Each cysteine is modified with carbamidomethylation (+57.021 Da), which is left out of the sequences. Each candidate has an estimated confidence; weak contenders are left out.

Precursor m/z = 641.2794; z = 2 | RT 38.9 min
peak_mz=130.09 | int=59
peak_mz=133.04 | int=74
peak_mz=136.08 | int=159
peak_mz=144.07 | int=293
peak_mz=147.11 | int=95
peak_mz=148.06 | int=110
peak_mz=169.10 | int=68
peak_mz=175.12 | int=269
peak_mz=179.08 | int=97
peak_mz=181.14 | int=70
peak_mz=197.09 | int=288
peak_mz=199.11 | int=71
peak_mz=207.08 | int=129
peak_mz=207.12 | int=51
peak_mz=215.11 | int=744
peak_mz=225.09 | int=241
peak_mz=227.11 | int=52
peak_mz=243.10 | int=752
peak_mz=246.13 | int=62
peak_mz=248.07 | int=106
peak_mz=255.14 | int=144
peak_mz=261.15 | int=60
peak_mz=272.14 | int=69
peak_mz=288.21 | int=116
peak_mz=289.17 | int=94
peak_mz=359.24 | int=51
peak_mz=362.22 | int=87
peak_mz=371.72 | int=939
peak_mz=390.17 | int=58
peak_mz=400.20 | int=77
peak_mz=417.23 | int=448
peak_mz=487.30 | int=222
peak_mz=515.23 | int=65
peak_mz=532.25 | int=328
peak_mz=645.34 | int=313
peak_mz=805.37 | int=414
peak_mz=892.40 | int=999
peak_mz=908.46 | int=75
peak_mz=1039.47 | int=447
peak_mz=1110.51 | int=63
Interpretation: (+42.01)-EAFSCIDQNR
How sure: 99%
Other contenders: none
Explained intensity: 66%
Cleavages seen: 9 of 9
Species: Homo sapiens
Peak labels:
133.04,imm C(cam)
144.07,a1
175.12,y1
215.11,a2
225.09,b2-H2O
243.10,b2
248.07,int(SC)
272.14,y2-NH3
289.17,y2
390.17,b3
400.20,y3-NH3
417.23,y3
515.23,y4-NH3
532.25,y4
645.34,y5
805.37,y6
892.40,y7
1039.47,y8
1110.51,y9

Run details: The sample derives from Homo sapiens. Sample conditions: clinical group: histologically normal; time: fetal; material: heart; extract: SDS-PAGE gel protein fractionation; method: gel fractionation, LTQ Orbitrap Velos; fraction: 22. The proteins underwent trypsin digestion. The fragmentation method was HCD.